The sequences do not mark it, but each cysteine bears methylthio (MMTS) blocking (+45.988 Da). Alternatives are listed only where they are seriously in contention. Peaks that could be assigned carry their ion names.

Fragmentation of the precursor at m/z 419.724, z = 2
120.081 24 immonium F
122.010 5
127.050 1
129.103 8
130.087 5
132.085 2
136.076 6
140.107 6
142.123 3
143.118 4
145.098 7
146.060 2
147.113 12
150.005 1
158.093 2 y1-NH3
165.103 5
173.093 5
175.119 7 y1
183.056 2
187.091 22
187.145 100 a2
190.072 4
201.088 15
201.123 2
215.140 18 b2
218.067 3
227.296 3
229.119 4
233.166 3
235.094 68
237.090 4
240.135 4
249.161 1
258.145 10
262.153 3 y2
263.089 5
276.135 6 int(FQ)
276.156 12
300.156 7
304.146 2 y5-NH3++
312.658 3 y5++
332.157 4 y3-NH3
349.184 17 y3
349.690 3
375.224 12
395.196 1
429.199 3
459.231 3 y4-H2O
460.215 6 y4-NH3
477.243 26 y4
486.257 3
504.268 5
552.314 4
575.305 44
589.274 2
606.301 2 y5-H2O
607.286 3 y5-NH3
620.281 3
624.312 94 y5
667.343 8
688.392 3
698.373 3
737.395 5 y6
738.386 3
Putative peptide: TLFQSSR
Confidence: almost certain
Chemical formula: C36H59N11O12
Theoretical neutral mass: 837.4345 Da
Cleavages seen: 6 of 6
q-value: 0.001
Observed mass: 837.433 Da
Residues whose order the peaks leave open: none

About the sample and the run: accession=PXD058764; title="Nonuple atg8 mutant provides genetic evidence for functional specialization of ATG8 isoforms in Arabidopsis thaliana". In terms of species, the sample is from Arabidopsis thaliana. The sample: strain: Col-0; material: seedlings, 7-day-old; extract: streptavidin pull-down of biotinylated proteins, on-bead trypsin digest. Protease: trypsin. Precursors were fragmented using HCD; instrument: Orbitrap Exploris 480.